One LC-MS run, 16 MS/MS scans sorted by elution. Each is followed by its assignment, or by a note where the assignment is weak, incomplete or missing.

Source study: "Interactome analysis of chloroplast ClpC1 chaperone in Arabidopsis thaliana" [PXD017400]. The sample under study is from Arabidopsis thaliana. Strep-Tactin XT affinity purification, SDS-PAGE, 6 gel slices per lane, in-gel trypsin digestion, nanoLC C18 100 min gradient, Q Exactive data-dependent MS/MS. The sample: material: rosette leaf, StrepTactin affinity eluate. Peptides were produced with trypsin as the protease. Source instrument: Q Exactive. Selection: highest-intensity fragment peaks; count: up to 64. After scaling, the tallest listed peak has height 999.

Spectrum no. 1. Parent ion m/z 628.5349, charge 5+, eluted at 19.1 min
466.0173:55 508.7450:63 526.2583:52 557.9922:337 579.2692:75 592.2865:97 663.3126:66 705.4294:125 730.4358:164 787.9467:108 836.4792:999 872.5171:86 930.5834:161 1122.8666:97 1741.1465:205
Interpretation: PAPASSSSKDSPAAAAAPDGATATKPKPPPIGPK
Reliability: tentative
Next best: nothing close
Precursor neutral mass: 3137.638 Da
Ion assignments: 557.99 [y17+++], 592.29 [b13++], 663.31 [b15++], 705.43 [y7], 730.44 [y15++], 787.95 [y16++], 836.48 [y17++], 930.58 [y9]

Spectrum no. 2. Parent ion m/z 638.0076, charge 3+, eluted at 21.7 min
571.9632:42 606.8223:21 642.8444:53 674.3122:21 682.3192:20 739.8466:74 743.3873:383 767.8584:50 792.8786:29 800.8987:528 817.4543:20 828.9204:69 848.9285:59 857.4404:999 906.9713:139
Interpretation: VVIDSNTGRSK[Carbamidomethyl]GYGFVR
Reliability: doubtful
Next best: nothing close
Precursor neutral mass: 1911.001 Da
Ion assignments: 571.96 [y15+++], 642.84 [y11++], 743.39 [y13++], 800.90 [y14++], 848.93 [y15-NH3++], 857.44 [y15++], 906.97 [y16++]

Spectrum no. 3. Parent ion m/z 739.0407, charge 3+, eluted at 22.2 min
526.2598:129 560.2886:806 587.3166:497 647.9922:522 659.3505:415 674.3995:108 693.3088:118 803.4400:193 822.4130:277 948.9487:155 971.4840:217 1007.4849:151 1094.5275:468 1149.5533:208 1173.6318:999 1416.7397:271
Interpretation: SSVPSNNIDGAPSSVELSK[Carbamidomethyl]NR
Reliability: doubtful
Next best: nothing close
Precursor neutral mass: 2214.100 Da
Ion assignments: 526.26 [internal-PSNNI], 587.32 [y10++], 647.99 [y18+++], 674.40 [y5], 803.44 [y6], 822.41 [y15++], 971.48 [y18++], 1173.63 [y10]

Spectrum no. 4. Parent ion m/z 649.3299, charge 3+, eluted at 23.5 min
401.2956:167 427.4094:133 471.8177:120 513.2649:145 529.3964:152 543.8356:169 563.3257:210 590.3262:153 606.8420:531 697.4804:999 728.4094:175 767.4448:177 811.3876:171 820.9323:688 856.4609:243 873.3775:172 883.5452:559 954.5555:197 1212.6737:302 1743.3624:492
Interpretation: M[Oxidation]SAGELESGNAGEPAKLIR
Reliability: fairly confident
Next best: nothing close
Explained intensity: 65%; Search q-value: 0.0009; Precursor neutral mass: 1944.968 Da; Stretches of unproven order: M1-S2, G4-E7, G9-N10, G12-E13, P14-K16, L17-R19
Ion assignments: 401.30 [y3], 563.33 [y11++], 606.84 [y12++], 697.48 [y6], 820.93 [y16++], 856.46 [y17++], 883.55 [y8], 954.56 [y9], 1212.67 [y12]

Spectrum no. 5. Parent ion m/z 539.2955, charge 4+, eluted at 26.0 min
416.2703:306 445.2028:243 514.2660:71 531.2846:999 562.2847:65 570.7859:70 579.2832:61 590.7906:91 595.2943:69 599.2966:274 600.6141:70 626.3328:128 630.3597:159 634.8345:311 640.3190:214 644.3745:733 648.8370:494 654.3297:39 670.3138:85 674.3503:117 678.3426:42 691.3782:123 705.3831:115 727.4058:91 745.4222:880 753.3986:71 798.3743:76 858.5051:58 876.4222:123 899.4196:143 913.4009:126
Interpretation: GSK[Carbamidomethyl]DPQQDKVGVITIDQLR
Reliability: tentative
Next best: [Carbamidomethyl]-GSKDPQQDKVGVITIDQLR, doubtful; GSKD[Carbamidomethyl]PQQDKVGVITIDQLR, doubtful
Precursor neutral mass: 2153.153 Da
Ion assignments for the leading candidate: 445.20 [b4], 514.27 [y4-NH3], 531.28 [y4], 570.79 [b10++], 590.79 [b11-NH3++], 599.30 [b11++], 640.32 [b12-NH3++], 644.37 [y5], 648.84 [b12++], 670.31 [b6], 705.38 [b13++], 727.41 [y6-H2O], 745.42 [y6], 798.37 [b7], 858.51 [y7], 913.40 [b8]

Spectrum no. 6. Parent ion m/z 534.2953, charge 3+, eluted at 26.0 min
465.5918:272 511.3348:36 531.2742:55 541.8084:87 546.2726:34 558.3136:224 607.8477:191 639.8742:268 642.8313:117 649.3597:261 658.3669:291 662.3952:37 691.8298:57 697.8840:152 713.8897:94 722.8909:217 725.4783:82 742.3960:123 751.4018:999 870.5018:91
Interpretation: VGETVDLVGLRE[Carbamidomethyl]TR
Reliability: doubtful
Next best: VGETVD[Carbamidomethyl]LVGLRETR, doubtful
Precursor neutral mass: 1599.864 Da
Ion assignments for the leading candidate: 558.31 [y9++], 607.85 [y10++], 649.36 [y11-H2O++], 658.37 [y11++], 713.89 [b13++], 722.89 [y12++], 742.40 [y13-H2O++], 751.40 [y13++]

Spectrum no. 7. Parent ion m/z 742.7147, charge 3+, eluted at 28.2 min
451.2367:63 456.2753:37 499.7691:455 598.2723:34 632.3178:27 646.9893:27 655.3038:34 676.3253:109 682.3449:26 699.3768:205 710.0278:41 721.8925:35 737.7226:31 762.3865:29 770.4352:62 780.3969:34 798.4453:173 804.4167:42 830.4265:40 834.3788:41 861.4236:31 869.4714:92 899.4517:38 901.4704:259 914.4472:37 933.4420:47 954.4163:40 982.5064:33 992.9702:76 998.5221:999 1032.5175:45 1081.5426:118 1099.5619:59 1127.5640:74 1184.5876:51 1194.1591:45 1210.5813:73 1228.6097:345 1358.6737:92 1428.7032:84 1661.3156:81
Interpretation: VK[Methyl]VDENVAETEPPKWWER
Reliability: leaning
Next best: VKVD[Methyl]ENVAETEPPKWWER, doubtful
Precursor neutral mass: 2225.122 Da
Ion assignments for the leading candidate: 451.24 [y6++], 456.28 [b4], 499.77 [b9++], 676.33 [y4], 682.34 [b6-NH3], 699.38 [b6], 798.45 [b7], 804.42 [y5], 869.47 [b8], 901.47 [y6], 992.97 [y16++], 998.52 [b9], 1081.54 [b10-H2O], 1099.56 [b10], 1127.56 [y8], 1210.58 [b11-H2O], 1228.61 [b11], 1428.70 [y11]

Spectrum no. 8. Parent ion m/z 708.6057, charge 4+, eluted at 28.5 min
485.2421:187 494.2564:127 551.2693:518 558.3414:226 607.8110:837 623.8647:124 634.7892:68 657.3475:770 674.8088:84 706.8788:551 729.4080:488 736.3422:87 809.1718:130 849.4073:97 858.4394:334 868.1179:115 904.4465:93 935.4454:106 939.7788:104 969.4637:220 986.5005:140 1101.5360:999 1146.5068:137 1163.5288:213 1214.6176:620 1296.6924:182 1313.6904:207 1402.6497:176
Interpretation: NN[Deamidated]GTIIRYDDNAAVVIDQEGNPKGTR
Reliability: leaning
Next best: N[Deamidated]NGTIIRYDDNAAVVIDQEGNPKGTR, doubtful
Precursor neutral mass: 2830.394 Da
Ion assignments for the leading candidate: 485.24 [y9-NH3++], 551.27 [y10++], 558.34 [y5], 607.81 [y11++], 657.35 [y12++], 674.81 [b12++], 706.88 [y13++], 729.41 [y7], 858.44 [y8], 868.12 [y24+++], 969.46 [y9-NH3], 986.50 [y9], 1101.54 [y10], 1146.51 [b10-NH3], 1163.53 [b10], 1214.62 [y11], 1313.69 [y12], 1402.65 [b13-NH3]

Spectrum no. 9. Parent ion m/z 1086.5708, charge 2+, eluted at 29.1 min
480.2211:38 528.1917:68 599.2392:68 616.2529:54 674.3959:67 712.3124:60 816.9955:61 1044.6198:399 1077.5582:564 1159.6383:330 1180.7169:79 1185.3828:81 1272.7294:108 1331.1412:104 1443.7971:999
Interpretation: QSAEEAIGNLN[Deamidated]GTVIGKNTVR
Reliability: fairly confident
Next best: nothing close
Explained intensity: 88%; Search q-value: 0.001; Precursor neutral mass: 2171.127 Da; Stretches of unproven order: Q1-A6, G8-N9, G12-I15, G16-R21
Ion assignments: 528.19 [b5-NH3], 599.24 [b6-NH3], 616.25 [b6], 674.40 [y6], 712.31 [b7-NH3], 1044.62 [y10], 1077.56 [precursor-H2O++], 1159.64 [y11], 1272.73 [y12], 1443.80 [y14]

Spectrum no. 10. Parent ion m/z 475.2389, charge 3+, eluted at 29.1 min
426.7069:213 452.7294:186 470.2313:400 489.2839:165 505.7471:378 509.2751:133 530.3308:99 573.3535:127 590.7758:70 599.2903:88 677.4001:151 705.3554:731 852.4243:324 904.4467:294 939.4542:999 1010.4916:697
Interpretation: LNWASFS[Formyl]TGEKR
Reliability: doubtful
Next best: INWASFS[Formyl]TGEKR, doubtful; LNWASFST[Formyl]GEKR, doubtful
Precursor neutral mass: 1422.695 Da
Ion assignments for the leading candidate: 470.23 [y8++], 489.28 [y4], 505.75 [y9++], 705.36 [y6], 852.42 [y7], 939.45 [y8], 1010.49 [y9]

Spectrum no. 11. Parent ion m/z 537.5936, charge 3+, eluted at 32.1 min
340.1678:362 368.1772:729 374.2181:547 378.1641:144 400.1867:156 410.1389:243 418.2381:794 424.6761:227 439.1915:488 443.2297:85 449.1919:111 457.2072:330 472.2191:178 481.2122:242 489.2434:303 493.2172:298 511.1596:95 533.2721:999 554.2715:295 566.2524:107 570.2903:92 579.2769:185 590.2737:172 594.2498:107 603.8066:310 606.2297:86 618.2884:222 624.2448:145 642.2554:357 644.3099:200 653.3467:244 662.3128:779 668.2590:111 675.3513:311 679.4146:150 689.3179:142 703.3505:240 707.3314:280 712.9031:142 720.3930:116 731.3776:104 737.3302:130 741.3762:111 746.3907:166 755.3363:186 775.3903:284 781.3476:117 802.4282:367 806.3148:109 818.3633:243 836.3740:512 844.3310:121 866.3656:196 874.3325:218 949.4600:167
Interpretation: EQQALLELEDTAAR, carrying an aluminium ion in place of three protons (+23.958 Da) at an undetermined site
Reliability: fairly confident
Next best: nothing close
Precursor neutral mass: 1609.759 Da
Ion assignments: 418.24 [y4], 439.19 [b4-H2O], 457.21 [b4], 511.16 [internal-E[Cation:Al]LED], 533.27 [y5], 570.29 [b5], 644.31 [y6-H2O], 662.31 [y6], 741.38 [y13++], 775.39 [y7], 818.36 [b7-H2O], 836.37 [b7], 949.46 [b8]

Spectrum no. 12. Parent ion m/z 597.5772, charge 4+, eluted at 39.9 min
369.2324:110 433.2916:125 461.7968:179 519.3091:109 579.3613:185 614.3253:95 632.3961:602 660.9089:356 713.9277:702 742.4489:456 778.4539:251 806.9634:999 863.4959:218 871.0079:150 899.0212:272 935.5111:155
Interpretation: FNAEEAIEYGLIDK[Carbamidomethyl]IVRPPR
Reliability: doubtful
Next best: FNAEEAIEYGLID[Carbamidomethyl]KIVRPPR, doubtful
Precursor neutral mass: 2386.280 Da
Ion assignments for the leading candidate: 461.80 [y7++], 519.31 [y8++], 632.40 [y10++], 660.91 [y11++], 742.45 [y12++], 806.96 [y13++], 863.50 [y14++], 899.02 [y15++]

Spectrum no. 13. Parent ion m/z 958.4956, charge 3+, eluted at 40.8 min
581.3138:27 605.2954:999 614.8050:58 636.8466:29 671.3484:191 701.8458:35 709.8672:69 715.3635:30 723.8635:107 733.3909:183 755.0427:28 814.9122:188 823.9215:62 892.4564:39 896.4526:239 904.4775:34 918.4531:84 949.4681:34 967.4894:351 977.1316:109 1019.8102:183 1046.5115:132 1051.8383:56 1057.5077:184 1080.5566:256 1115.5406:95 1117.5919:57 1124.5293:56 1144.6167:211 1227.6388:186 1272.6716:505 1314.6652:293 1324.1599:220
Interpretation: IIGFDNTRQVQC[Propionamide]ISFIAYKPPSFTG
Reliability: tentative
Next best: nothing close
Precursor neutral mass: 2872.465 Da
Ion assignments: 605.30 [y6], 636.85 [b11++], 723.86 [b12++], 733.39 [y7], 814.91 [b14-H2O++], 823.92 [b14++], 896.45 [y8], 967.49 [y9], 1144.62 [b10], 1227.64 [y11], 1272.67 [b11], 1314.67 [y12], 1324.16 [y23++]

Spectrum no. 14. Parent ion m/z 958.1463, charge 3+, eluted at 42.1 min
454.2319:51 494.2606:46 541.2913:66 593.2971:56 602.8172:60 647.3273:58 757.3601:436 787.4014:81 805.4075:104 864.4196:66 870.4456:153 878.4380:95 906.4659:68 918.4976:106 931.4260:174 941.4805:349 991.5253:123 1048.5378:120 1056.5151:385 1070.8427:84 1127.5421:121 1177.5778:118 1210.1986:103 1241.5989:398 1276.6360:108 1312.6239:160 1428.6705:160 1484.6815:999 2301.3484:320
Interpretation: VQLAETYLSQAALGDANADAIGRGTFYG
Reliability: fairly confident
Next best: nothing close
Explained intensity: 65%; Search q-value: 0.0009; Precursor neutral mass: 2871.417 Da; Stretches of unproven order: V1-E5, T6-Y7, S9-L13, G14-D15, G22-G28
Ion assignments: 541.29 [b5], 757.36 [y7], 787.40 [b7-H2O], 805.41 [b7], 870.45 [y8], 918.50 [b8], 941.48 [y9], 1056.52 [y10], 1127.54 [y11], 1241.60 [y12], 1312.62 [y13], 1484.68 [y15]

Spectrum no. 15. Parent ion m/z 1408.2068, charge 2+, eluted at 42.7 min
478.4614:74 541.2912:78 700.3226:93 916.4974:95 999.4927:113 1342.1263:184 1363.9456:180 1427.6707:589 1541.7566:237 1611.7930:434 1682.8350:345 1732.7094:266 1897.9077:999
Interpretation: VQLAETYLSQAALGDANADAIGRGTFY
Reliability: tentative
Next best: nothing close
Precursor neutral mass: 2814.399 Da
Ion assignments: 541.29 [b5], 999.49 [y9], 1427.67 [y14], 1611.79 [y16], 1682.84 [y17], 1897.91 [y19]

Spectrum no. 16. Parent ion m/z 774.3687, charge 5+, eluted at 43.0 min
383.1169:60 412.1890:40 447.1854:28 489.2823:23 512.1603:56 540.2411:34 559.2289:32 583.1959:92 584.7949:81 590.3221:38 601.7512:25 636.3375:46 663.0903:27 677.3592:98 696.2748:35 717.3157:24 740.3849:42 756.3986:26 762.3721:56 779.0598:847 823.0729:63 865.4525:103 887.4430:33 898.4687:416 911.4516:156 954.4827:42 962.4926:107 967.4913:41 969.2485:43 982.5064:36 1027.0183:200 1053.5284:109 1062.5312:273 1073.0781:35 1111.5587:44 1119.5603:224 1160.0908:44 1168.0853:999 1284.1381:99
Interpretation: SAAEEALQSFSGVTMPNAEQPFRLNWASFSTGEKR + an aluminium ion in place of three protons (+23.958 Da) (site open)
Reliability: fairly confident
Next best: nothing close
Precursor neutral mass: 3866.807 Da
Ion assignments: 383.12 [b4], 489.28 [y4], 512.16 [b5], 540.24 [internal-PNAEQ], 583.20 [b6], 584.79 [y10++], 590.32 [y5], 677.36 [y6], 696.27 [b7], 779.06 [y20+++], 898.47 [y15++], 911.45 [y8], 962.49 [y16++], 982.51 [y9], 1027.02 [y17++], 1053.53 [y18-H2O++], 1062.53 [y18++], 1119.56 [y19++], 1168.09 [y20++], 1284.14 [y22++]